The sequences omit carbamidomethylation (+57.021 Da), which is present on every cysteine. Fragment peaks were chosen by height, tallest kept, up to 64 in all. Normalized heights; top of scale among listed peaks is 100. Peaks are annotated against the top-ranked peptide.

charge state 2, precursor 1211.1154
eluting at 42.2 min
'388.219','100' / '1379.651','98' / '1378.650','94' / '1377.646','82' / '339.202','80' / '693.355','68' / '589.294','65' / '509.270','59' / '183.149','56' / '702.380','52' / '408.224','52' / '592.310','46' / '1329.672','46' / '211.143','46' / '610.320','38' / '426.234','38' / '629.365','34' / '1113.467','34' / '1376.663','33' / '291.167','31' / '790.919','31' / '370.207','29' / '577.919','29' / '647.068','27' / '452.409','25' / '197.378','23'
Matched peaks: 291.167 = y(3) +SGK | 388.219 = y(4) +P | 589.294 = y(6) +SN | 702.380 = y(7) +L | 1329.672 = y(13) | 211.143 = b(2) +[Delta:H(2)C(2)]-AL | 339.202 = b(3) +Q | 426.234 = b(4) +S | 1377.646 = b(13) | 370.207 = y(4)-H2O | 408.224 = b(4)-H2O | 509.270 = b(5)-H2O | 610.320 = b(6)-H2O | 183.149 = a(2) | 1378.650 = b(13) isotope | 1379.651 = b(13) 2nd isotope
Proposed peptides:
#1 [Delta:H(2)C(2)]-ALQSTTTYSIGNNQLTLSNPSGK 40%

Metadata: Sample: Flavobacterium johnsoniae UW101. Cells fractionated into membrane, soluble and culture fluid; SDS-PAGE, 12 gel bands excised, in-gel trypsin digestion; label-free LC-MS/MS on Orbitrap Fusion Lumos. Sample details: strain: UW101; extract: SDS-PAGE gel bands, trypsin digest. Enzymatic digestion was performed using trypsin. What were the spectra measured on? Orbitrap Fusion Lumos.